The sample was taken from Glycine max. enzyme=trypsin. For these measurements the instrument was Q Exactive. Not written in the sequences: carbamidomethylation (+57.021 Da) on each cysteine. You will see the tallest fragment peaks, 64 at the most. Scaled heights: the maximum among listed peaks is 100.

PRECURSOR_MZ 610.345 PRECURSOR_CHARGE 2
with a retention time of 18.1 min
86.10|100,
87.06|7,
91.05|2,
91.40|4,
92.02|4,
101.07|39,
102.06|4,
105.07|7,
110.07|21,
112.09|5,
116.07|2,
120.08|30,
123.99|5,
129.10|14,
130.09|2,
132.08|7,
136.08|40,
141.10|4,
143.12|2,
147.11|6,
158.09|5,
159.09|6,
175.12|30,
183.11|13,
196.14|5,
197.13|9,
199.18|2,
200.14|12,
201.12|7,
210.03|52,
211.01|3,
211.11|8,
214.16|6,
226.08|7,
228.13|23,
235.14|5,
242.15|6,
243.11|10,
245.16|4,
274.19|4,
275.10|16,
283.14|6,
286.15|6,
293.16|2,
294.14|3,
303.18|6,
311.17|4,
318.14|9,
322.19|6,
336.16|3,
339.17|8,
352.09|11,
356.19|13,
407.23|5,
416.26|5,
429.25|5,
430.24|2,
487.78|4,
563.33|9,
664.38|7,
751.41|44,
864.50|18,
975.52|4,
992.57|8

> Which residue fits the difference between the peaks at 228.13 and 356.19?
Delta = 128.06; match: glutamine (Q) (residue mass 128.06).

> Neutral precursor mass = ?
1218.675 Da, found by subtracting 1.00728 from the m/z and multiplying the difference by 2.

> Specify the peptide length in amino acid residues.
Number of residues: 10.

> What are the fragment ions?
m/z 175.12: y1 +R
m/z 303.18: y2 +Q
m/z 416.26: y3 +I
m/z 563.33: y4 +F
m/z 664.38: y5 +T
m/z 751.41: y6 +S
m/z 864.50: y7 +I
m/z 228.13: b2 +LN
m/z 356.19: b3 +Q
m/z 158.09: y1-NH3
m/z 286.15: y2-NH3
m/z 975.52: y8-NH3
m/z 487.78: y8-H2O^2+
m/z 211.11: b2-NH3
m/z 339.17: b3-NH3
m/z 200.14: a2
m/z 183.11: int(IS-H2O)
m/z 201.12: int(IS)
m/z 214.16: int(QI-CO)
m/z 242.15: int(QI)
m/z 243.11: int(NQ)
m/z 318.14: int(STF-H2O)
m/z 336.16: int(STF)
m/z 86.10: imm(L/I)
m/z 87.06: imm(N)
m/z 101.07: imm(Q)
m/z 112.09: imm(R-NH3)
m/z 120.08: imm(F)

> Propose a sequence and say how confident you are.
LNQISTFIQR
Estimated confidence: almost certain, 99%

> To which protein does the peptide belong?
Cytochrome c oxidase subunit 2, mitochondrial (COX2, Q02226), residues 345 to 354 (other genes whose proteins hold it: 1).